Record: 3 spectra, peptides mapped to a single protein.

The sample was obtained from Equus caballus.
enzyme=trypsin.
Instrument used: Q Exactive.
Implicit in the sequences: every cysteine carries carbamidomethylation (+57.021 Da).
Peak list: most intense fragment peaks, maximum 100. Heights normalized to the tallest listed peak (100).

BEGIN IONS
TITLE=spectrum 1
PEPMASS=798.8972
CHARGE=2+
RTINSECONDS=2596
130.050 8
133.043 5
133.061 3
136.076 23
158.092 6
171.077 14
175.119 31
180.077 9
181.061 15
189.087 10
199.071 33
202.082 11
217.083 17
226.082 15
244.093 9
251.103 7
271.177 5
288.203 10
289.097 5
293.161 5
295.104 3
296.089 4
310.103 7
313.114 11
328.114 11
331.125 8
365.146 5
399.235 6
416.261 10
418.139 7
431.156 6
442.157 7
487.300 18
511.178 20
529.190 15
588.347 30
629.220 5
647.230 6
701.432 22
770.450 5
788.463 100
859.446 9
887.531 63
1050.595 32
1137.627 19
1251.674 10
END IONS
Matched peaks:
* 136.076 = Y immonium
* 158.092 = y1-NH3
* 175.119 = y1
* 189.087 = a2
* 199.071 = b2-H2O
* 202.082 = internal NS
* 217.083 = b2
* 226.082 = internal EN-H2O
* 244.093 = internal EN
* 251.103 = internal SY
* 271.177 = y2-NH3
* 288.203 = y2
* 313.114 = internal SEN-H2O
* 328.114 = b3-H2O
* 331.125 = internal SEN
* 365.146 = internal NSY
* 399.235 = y3-NH3
* 416.261 = y3
* 442.157 = b4-H2O
* 487.300 = y4
* 529.190 = b5-H2O
* 588.347 = y5
* 701.432 = y6
* 770.450 = y7-H2O
* 788.463 = y7
* 887.531 = y8
* 1050.595 = y9
* 1137.627 = y10
* 1251.674 = y11
Top hit: ESENSYVSLTAQLR (confident)

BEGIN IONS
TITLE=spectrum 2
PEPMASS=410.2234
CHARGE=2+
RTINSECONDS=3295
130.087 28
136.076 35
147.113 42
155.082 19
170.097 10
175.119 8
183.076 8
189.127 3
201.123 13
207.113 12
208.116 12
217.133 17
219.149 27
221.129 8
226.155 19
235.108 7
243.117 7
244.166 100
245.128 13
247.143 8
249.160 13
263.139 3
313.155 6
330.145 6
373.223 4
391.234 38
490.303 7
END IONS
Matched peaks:
* 130.087 = y1-NH3
* 147.113 = y1
* 155.082 = a2
* 183.076 = b2
* 217.133 = internal FP-CO
* 219.149 = internal FV-CO
* 226.155 = y2-H2O
* 244.166 = y2
* 245.128 = internal FP
* 247.143 = internal FV
* 330.145 = b3
* 373.223 = y3-H2O
* 391.234 = y3
* 490.303 = y4
Top hit: [Gln->pyro-Glu]-QAFVFPK (confident)

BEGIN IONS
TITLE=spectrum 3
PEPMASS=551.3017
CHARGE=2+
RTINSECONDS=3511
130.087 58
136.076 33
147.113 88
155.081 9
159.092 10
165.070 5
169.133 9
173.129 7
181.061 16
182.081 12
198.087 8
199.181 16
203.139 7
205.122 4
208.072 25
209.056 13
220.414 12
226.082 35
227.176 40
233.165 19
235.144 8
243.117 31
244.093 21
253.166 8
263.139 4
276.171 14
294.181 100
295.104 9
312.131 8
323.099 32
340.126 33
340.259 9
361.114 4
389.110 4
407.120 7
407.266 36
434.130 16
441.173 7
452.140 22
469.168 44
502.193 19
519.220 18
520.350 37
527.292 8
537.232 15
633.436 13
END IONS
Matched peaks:
* 130.087 = y1-NH3
* 147.113 = y1
* 198.087 = a2
* 199.181 = internal IL-CO
* 208.072 = b2-H2O
* 209.056 = b2-NH3
* 226.082 = b2
* 227.176 = internal IL
* 244.093 = internal NE
* 276.171 = y2-H2O
* 294.181 = y2
* 312.131 = a3
* 323.099 = b3-NH3
* 340.126 = b3
* 340.259 = internal ILL
* 407.266 = y3
* 441.173 = a4
* 452.140 = b4-NH3
* 469.168 = b4
* 520.350 = y4
* 633.436 = y5
Top hit: [Gln->pyro-Glu]-QNNEILLFK (confident)

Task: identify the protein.
Pentraxin family member (CRP, F6PZG1).

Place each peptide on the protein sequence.
QAFVFPK (26-32), ESENSYVSLTAQLR (33-46), QNNEILLFK (76-84).

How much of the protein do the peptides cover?
30 of 223 residues covered (13%).